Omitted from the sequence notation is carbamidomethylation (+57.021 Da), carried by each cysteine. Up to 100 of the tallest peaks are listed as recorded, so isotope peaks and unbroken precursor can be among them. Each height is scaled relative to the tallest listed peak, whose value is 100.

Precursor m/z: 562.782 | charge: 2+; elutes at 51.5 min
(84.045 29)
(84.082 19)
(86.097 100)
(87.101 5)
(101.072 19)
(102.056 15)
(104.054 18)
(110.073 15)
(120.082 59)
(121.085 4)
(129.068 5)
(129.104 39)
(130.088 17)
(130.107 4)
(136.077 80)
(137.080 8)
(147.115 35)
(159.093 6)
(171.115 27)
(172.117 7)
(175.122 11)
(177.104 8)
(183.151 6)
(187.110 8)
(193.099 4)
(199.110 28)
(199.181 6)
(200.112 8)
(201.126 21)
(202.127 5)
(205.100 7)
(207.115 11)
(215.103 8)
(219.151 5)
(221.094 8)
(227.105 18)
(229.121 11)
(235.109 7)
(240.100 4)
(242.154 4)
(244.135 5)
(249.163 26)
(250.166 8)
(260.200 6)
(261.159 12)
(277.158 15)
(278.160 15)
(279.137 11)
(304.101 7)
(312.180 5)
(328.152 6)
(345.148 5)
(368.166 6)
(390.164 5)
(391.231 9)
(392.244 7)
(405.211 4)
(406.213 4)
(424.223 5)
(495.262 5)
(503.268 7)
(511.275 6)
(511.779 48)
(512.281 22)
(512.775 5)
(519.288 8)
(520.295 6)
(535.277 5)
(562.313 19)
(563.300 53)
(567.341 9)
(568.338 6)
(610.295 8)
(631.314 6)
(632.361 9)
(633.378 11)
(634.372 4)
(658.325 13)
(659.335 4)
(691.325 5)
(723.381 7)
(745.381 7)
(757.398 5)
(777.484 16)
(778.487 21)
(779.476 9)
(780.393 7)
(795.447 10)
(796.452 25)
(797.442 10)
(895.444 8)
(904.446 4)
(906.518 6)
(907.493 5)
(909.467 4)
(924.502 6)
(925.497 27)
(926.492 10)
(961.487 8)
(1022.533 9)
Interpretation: YGFVSFYNK [0.95]
Intensity explained: 25%; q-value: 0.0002; From protein: Nucleolysin TIAR (TIAL1, Q01085); Location: 140-148; Measured neutral mass: 1123.549 Da; Specificity: one end was not made by the enzyme; Order not shown by the fragments: S5-F6
Fragment matches: 84.082 K-NH3 immonium, 120.082 F immonium, 121.085 F immonium isotope, 129.104 y1-H2O, 130.088 y1-NH3, 130.107 y1-H2O isotope, 136.077 Y immonium, 137.080 Y immonium isotope, 147.115 y1, 193.099 a2, 221.094 b2, 244.135 y2-NH3, 261.159 y2, 368.166 b3, 406.213 y3-H2O, 424.223 y3, 658.325 y5, 757.398 y6, 961.487 y8

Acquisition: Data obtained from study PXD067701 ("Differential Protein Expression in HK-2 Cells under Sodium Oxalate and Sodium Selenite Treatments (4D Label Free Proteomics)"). Sample species: Homo sapiens. Conditions of this sample: strain: HK-2; material: cells. Digestion was done with trypsin. Fragmentation: HCD; instrument: Q Exactive.